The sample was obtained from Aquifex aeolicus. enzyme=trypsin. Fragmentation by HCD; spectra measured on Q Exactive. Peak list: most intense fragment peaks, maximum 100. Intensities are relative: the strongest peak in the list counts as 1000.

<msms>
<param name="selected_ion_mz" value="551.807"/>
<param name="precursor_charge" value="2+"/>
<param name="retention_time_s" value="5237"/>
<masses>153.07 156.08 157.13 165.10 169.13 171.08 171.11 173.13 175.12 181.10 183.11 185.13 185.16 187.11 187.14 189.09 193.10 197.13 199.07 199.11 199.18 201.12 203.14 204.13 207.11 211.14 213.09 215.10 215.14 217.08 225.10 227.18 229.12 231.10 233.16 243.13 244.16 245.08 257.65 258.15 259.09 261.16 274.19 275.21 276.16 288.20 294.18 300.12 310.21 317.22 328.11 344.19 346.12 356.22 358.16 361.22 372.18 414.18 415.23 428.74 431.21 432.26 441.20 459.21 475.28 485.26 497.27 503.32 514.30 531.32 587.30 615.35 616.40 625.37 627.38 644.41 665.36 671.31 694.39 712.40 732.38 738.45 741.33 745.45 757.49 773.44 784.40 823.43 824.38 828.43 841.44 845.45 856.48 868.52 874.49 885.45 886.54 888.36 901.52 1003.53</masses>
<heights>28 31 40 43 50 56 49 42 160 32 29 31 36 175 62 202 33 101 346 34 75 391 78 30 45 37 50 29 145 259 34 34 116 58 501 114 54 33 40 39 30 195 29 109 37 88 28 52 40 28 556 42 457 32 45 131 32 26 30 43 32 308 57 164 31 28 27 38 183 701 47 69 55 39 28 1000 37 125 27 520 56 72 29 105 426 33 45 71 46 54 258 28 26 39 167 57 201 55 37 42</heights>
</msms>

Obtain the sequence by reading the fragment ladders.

In neutral form, the 2+ precursor at m/z 551.807 has a mass of 1101.599 Da.

y series, reading in from the C-terminus, initial value water plus a proton (19.018):
y1 175.12: +156.10 = R
y2 274.19: +99.07 = V
y3 361.22: +87.03 = S
y4 432.26: +71.04 = A
y5 531.32: +99.06 = V
y6 644.41: +113.09 = L/I
y7 757.49: +113.08 = L/I
y8 886.54: +129.05 = E
From the last y ion up to MH+: 216.07 = possibly D + T, or E + S

Stepping through the b ions from the N-terminus, beginning from a proton (1.007):
b2 217.08: +216.07 = possibly D + T, or E + S
b3 346.12: +129.04 = E
b4 459.21: +113.09 = L/I

That gives {216.07}ELLVASVR; these steps do not settle the rest. Any L could be I.

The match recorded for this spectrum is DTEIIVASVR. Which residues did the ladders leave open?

- DT: calculated 216.075, observed 216.07
Whole peptide: calculated 1101.603 Da, measured 1101.599.

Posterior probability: 99%
Annotated peaks:
171.11 internal VA
175.12 y1
187.11 internal SV
189.09 a2
199.07 b2-H2O
199.18 internal II-CO
213.09 internal TE-H2O
215.14 internal EI-CO
217.08 b2
227.18 internal II
231.10 internal TE
243.13 internal EI
257.65 y5-NH3++
258.15 internal VAS
274.19 y2
328.11 b3-H2O
344.19 y3-NH3
346.12 b3
356.22 internal EII
361.22 y3
415.23 y4-NH3
431.21 a4
432.26 y4
441.20 b4-H2O
459.21 b4
514.30 y5-NH3
531.32 y5
627.38 y6-NH3
644.41 y6
757.49 y7
868.52 y8-H2O
886.54 y8